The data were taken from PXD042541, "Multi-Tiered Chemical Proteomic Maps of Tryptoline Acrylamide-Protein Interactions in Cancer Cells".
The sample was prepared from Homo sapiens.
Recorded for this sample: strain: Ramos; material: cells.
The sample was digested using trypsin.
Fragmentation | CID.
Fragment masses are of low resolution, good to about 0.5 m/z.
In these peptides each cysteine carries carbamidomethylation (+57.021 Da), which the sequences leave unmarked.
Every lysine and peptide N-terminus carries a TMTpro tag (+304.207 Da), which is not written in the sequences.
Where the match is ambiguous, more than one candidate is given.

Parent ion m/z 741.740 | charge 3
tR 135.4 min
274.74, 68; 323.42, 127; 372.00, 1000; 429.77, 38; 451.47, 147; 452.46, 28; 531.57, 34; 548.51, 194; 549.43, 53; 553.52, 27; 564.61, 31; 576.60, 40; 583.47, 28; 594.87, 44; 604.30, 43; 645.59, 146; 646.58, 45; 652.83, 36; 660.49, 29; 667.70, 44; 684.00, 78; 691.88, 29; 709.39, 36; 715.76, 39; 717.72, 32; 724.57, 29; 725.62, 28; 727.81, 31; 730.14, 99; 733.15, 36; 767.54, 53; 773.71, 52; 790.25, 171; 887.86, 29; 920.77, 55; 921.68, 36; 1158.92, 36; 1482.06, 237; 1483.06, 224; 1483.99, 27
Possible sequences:
1) LLELFEDDSDPPPK	near certain
PTMs: only the fixed ones
Molecular formula: C89[13C]14H161N17[15N]4O32
Calculated mass: 2222.1968 Da
Explained intensity: 75%
Organism: Homo sapiens
Stretches of unproven order: L1-L2, E6-S9
Labelled peaks: 451.47 -> y1, 548.51 -> y2, 645.59 -> y3, 323.42 -> y3++, 372.00 -> y4++, 531.57 -> b2, 660.49 -> b3, 773.71 -> b4, 920.77 -> b5, 684.00 -> b9++, 1482.06 -> b10, 790.25 -> b11++, 724.57 -> y4-H2O, 452.46 -> y1 isotope, 549.43 -> y2 isotope, 646.58 -> y3 isotope, 921.68 -> b5 isotope, 1483.06 -> b10 isotope